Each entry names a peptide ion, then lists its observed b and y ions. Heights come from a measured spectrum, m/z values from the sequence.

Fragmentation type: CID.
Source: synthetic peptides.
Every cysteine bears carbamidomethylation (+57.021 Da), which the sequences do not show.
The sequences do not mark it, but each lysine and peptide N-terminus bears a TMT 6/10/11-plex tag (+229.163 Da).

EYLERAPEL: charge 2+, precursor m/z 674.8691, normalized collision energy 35
[358.197,16] <y3>,
[359.213,21] <b1>,
[429.234,4] <y4>,
[460.756,70] <b5++>,
[495.766,2] <y8++>,
[496.274,21] <b6++>,
[522.276,15] <b2>,
[544.801,8] <b7++>,
[585.336,27] <y5>,
[609.322,100] <b8++>,
[635.360,23] <b3>,
[714.378,8] <y6>,
[764.403,38] <b4>,
[827.462,13] <y7>,
[920.504,9] <b5>,
[990.525,32] <y8>,
[991.541,18] <b6>

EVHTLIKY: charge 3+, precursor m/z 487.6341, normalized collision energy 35
[298.174,34] <b3++>,
[326.715,25] <y3++>,
[348.698,82] <b4++>,
[359.213,20] <b1>,
[383.257,34] <y4++>,
[405.240,84] <b5++>,
[433.781,9] <y5++>,
[458.281,11] <b2>,
[461.782,50] <b6++>,
[539.339,100] <y2>,
[551.845,9] <y7++>,
[595.340,32] <b3>,
[640.411,2] <b7++>,
[652.423,95] <y3>,
[696.388,5] <b4>,
[765.507,25] <y4>,
[866.555,9] <y5>

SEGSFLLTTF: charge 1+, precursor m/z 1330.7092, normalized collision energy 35
[446.245,7] <b2>,
[503.266,4] <b3>,
[590.298,17] <b4>,
[737.367,48] <b5>,
[850.451,91] <b6>,
[963.535,100] <b7>,
[1064.583,58] <b8>,
[1165.630,25] <b9>

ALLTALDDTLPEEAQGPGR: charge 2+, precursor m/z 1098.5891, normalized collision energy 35
[386.215,9] <y4>,
[414.291,23] <b2>,
[514.273,2] <y5>,
[527.375,29] <b3>,
[585.310,20] <y6>,
[628.423,24] <b4>,
[699.460,28] <b5>,
[714.353,16] <y7>,
[784.881,3] <y15++>,
[812.544,26] <b6>,
[843.396,3] <y8>,
[927.571,59] <b7>,
[940.448,100] <y9>,
[1042.598,60] <b8>,
[1053.532,19] <y10>,
[1143.646,23] <b9>,
[1154.580,77] <y11>,
[1256.730,40] <b10>,
[1269.607,65] <y12>,
[1384.634,39] <y13>,
[1482.825,7] <b12>,
[1497.718,32] <y14>,
[1568.755,25] <y15>,
[1611.868,9] <b13>,
[1669.803,32] <y16>,
[1682.905,3] <b14>,
[1782.887,15] <y17>,
[1810.964,5] <b15>,
[1867.985,2] <b16>,
[1895.971,9] <y18>

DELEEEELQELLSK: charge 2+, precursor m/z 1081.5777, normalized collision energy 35
[345.197,35] <b1>,
[376.276,37] <y1>,
[463.308,100] <y2>,
[474.240,57] <b2>,
[576.392,67] <y3>,
[587.324,48] <b3>,
[659.377,3] <y9++>,
[689.476,89] <y4>,
[716.366,92] <b4>,
[723.898,1] <y10++>,
[788.419,5] <y11++>,
[818.518,75] <y5>,
[844.961,1] <y12++>,
[845.409,71] <b5>,
[946.577,62] <y6>,
[974.452,63] <b6>,
[1059.661,77] <y7>,
[1103.494,76] <b7>,
[1188.704,47] <y8>,
[1216.578,59] <b8>,
[1317.746,43] <y9>,
[1344.637,32] <b9>,
[1446.789,42] <y10>,
[1473.679,41] <b10>,
[1575.832,16] <y11>,
[1586.763,30] <b11>,
[1688.916,19] <y12>,
[1699.848,24] <b12>,
[1786.880,9] <b13>,
[1817.958,10] <y13>

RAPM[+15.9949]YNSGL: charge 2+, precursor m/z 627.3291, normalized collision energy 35
[189.123,2] <y2>,
[276.155,6] <y3>,
[351.202,5] <b4++>,
[386.271,25] <b1>,
[390.198,3] <y4>,
[432.734,6] <b5++>,
[457.308,43] <b2>,
[489.755,47] <b6++>,
[533.271,59] <b7++>,
[553.262,22] <y5>,
[554.361,11] <b3>,
[561.782,100] <b8++>,
[701.397,11] <b4>,
[797.350,23] <y7>,
[864.460,9] <b5>,
[868.387,14] <y8>,
[978.503,7] <b6>,
[1065.535,2] <b7>,
[1122.556,3] <b8>

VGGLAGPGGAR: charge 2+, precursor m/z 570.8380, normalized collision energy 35
[175.119,7] <y1>,
[229.130,6] <y5++>,
[329.239,30] <b1>,
[360.199,1] <y4>,
[386.260,10] <b2>,
[443.282,14] <b3>,
[457.252,9] <y5>,
[514.273,18] <y6>,
[556.366,31] <b4>,
[585.310,20] <y7>,
[627.403,39] <b5>,
[684.424,44] <b6>,
[698.394,6] <y8>,
[755.416,14] <y9>,
[812.437,100] <y10>,
[838.498,12] <b8>,
[895.520,12] <b9>,
[966.557,23] <b10>

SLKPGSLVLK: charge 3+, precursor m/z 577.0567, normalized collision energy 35
[317.202,4] <b1>,
[376.276,15] <y1>,
[394.276,27] <b3++>,
[394.776,11] <y5++>,
[430.286,5] <b2>,
[471.313,10] <b5++>,
[489.360,21] <y2>,
[514.829,24] <b6++>,
[588.428,14] <y3>,
[620.905,29] <b8++>,
[650.442,7] <y8++>,
[677.447,18] <b9++>,
[701.512,7] <y4>,
[706.984,9] <y9++>,
[787.544,100] <b3>,
[788.544,33] <y5>,
[845.566,2] <y6>,
[942.619,23] <y7>,
[1240.803,1] <b8>

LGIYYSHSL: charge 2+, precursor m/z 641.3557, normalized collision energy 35
[343.254,3] <b1>,
[356.193,5] <y3>,
[443.225,3] <y4>,
[513.360,3] <b3>,
[532.292,23] <b7++>,
[575.808,100] <b8++>,
[606.288,3] <y5>,
[676.423,10] <b4>,
[839.486,22] <b5>,
[926.518,43] <b6>,
[939.457,2] <y8>,
[1063.577,3] <b7>

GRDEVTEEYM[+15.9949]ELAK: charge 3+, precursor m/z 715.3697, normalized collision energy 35
[222.150,2] <b2++>,
[279.664,24] <b3++>,
[344.185,10] <b4++>,
[376.276,49] <y1>,
[393.719,4] <b5++>,
[418.741,2] <y5++>,
[443.293,1] <b2>,
[444.243,6] <b6++>,
[447.313,100] <y2>,
[500.273,5] <y6++>,
[508.764,32] <b7++>,
[558.320,10] <b3>,
[560.397,67] <y3>,
[564.794,4] <y7++>,
[573.285,70] <b8++>,
[629.315,1] <y8++>,
[654.817,53] <b9++>,
[679.839,10] <y9++>,
[689.440,56] <y4>,
[728.335,32] <b10++>,
[729.373,3] <y10++>,
[786.431,5] <b5>,
[792.856,62] <b11++>,
[793.895,36] <y11++>,
[836.475,17] <y5>,
[849.398,78] <b12++>,
[851.408,1] <y12++>,
[884.917,22] <b13++>,
[887.478,2] <b6>,
[999.538,15] <y6>,
[1016.521,6] <b7>,
[1128.581,14] <y7>,
[1145.564,13] <b8>,
[1257.623,1] <y8>,
[1308.627,7] <b9>,
[1457.740,1] <y10>,
[1584.705,1] <b11>,
[1586.782,7] <y11>

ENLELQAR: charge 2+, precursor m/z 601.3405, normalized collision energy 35
[175.119,5] <y1>,
[246.156,2] <y2>,
[359.213,19] <b1>,
[374.215,3] <y3>,
[473.256,15] <b2>,
[487.299,80] <y4>,
[586.340,21] <b3>,
[616.341,8] <y5>,
[715.382,100] <b4>,
[729.425,10] <y6>,
[828.466,33] <b5>,
[843.468,29] <y7>,
[956.525,27] <b6>,
[1027.562,20] <b7>